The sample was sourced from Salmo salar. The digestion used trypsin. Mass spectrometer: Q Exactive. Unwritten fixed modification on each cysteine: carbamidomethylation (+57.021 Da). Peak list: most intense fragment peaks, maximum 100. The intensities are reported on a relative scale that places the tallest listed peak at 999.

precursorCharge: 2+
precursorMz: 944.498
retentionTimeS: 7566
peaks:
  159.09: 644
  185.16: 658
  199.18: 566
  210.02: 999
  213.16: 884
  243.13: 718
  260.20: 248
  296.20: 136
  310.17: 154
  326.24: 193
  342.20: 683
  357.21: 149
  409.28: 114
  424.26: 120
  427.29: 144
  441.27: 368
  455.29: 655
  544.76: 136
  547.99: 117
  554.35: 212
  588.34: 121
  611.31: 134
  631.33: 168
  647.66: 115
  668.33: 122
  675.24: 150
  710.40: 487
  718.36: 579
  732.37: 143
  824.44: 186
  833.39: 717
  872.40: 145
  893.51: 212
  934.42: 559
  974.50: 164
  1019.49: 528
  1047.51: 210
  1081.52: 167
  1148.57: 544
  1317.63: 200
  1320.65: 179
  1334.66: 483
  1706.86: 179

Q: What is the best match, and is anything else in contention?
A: LVLEVWTLTN[+0.9840]EVDDLK
P(correct): 99%

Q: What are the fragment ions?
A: 260.20 (y2 +LK) | 718.36 (y6) | 833.39 (y7 +N[+0.9840]) | 1047.51 (y9 +LT) | 1148.57 (y10 +T) | 1334.66 (y11 +W) | 213.16 (b2 +LV) | 326.24 (b3 +L) | 455.29 (b4 +E) | 554.35 (b5 +V) | 357.21 (y3-H2O) | 1317.63 (y11-NH3) | 185.16 (a2) | 243.13 (internal LE) | 342.20 (internal VLE) | 441.27 (internal VLEV) | 159.09 (immonium W)

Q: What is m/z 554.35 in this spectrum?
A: The peak at m/z 554.35 is the ion b5, which here means the first 5 residues (LVLEV), charge 1+.

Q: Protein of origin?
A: Leucine-rich repeat-containing protein DDB_G0290503 isoform X1 (LOC106569441, A0ABM3CUI0), residues 802 to 817.

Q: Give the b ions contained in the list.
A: b2, b3, b4 and b5.

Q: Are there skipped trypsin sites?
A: Zero missed sites.